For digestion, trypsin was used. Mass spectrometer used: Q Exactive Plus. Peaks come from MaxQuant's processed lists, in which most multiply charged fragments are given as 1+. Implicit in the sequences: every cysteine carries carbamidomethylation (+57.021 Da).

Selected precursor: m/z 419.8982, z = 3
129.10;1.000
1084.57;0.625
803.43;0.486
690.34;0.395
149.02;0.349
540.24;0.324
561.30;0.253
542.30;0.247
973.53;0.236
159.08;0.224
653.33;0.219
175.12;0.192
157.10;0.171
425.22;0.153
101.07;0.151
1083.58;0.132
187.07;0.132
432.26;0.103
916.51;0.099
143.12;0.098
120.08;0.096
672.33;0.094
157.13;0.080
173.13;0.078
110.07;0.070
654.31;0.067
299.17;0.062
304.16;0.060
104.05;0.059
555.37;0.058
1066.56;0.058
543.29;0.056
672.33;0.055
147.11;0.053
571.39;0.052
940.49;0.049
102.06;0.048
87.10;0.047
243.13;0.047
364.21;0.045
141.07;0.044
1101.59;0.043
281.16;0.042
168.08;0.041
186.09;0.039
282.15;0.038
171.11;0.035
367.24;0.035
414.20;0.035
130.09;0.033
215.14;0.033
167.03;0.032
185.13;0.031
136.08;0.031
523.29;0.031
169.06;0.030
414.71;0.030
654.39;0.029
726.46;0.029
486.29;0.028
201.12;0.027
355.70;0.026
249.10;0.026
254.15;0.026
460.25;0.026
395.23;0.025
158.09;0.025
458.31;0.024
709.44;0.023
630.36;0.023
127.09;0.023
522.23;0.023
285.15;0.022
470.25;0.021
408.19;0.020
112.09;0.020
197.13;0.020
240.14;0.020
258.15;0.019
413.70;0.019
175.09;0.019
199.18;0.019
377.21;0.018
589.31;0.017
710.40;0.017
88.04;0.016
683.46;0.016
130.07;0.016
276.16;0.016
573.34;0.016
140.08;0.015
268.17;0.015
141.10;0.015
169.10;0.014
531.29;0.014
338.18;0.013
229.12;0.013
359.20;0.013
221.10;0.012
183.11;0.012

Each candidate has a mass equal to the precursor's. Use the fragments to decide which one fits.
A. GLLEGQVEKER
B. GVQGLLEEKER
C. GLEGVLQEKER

Best fit: B

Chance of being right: 99%
Assigned peaks: 175.12 y1, 304.16 y2, 432.26 y3, 561.30 y4, 690.34 y5, 803.43 y6, 916.51 y7, 973.53 y8, 1101.59 y9, 157.10 b2, 285.15 b3, 1083.58 b10, 158.09 y1-NH3, 543.29 y4-H2O, 672.33 y5-H2O, 1084.57 y9-NH3, 129.10 a2, 143.12 internal-GL-CO, 171.11 internal-GL, 186.09 internal-QG, 215.14 internal-LE-CO, 240.14 internal-EK-H2O, 243.13 internal-LE, 258.15 internal-EK, 299.17 internal-QGL, 101.07 immonium Q, 102.06 immonium E, 112.09 immonium R-NH3